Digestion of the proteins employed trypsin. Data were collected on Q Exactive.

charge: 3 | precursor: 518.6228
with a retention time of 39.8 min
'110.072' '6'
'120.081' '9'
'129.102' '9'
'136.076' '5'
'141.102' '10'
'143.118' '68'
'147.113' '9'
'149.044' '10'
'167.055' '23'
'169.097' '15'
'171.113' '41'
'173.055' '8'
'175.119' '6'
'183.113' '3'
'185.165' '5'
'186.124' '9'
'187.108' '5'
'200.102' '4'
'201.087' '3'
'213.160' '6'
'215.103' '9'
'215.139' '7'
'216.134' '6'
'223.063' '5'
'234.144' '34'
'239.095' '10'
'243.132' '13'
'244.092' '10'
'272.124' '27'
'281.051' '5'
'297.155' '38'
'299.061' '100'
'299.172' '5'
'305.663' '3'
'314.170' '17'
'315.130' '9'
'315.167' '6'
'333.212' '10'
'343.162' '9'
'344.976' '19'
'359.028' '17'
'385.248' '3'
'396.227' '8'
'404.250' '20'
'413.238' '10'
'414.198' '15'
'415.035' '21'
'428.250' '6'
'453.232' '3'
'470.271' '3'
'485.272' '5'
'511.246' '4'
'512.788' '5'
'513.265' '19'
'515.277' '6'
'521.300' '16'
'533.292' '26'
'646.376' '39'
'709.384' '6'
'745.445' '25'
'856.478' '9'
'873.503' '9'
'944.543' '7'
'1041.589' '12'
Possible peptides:
1. AVVDGAPAQVLEAVSK: almost certain
Modifications: none | Formula: C68H116N18O23 | Calculated monoisotopic mass: 1552.8461 Da | Mass error: +0.3 ppm | Share of listed intensity explained: 65% | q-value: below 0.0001 | Precursor neutral mass: 1552.847 Da
Ions assigned: y1 = 147.113; y2 = 234.144; y3 = 333.212; y4 = 404.250; y5 = 533.292; y6 = 646.376; y7 = 745.445; y8 = 873.503; y9 = 944.543; y10 = 1041.589; y10^2 = 521.300; b2 = 171.113; b6 = 513.265; y1-18 = 129.102; y2-18 = 216.134; y5-18 = 515.277; y8-17 = 856.478; y8-18^2 = 428.250; y10-17^2 = 512.788; a2 = 143.118; a6 = 485.272; int AP-28 = 141.102; int AP = 169.097; int DG = 173.055; int VL-28 = 185.165; int VS = 187.108; int AQ = 200.102; int EA = 201.087; int VL = 213.160; int VD = 215.103; int LE-28 = 215.139; int LE = 243.132; int DGA = 244.092; int VDG = 272.124; int PAQ = 297.155; int AQV = 299.172; int VVD = 314.170; int VDGA = 343.162; int VLEA = 413.238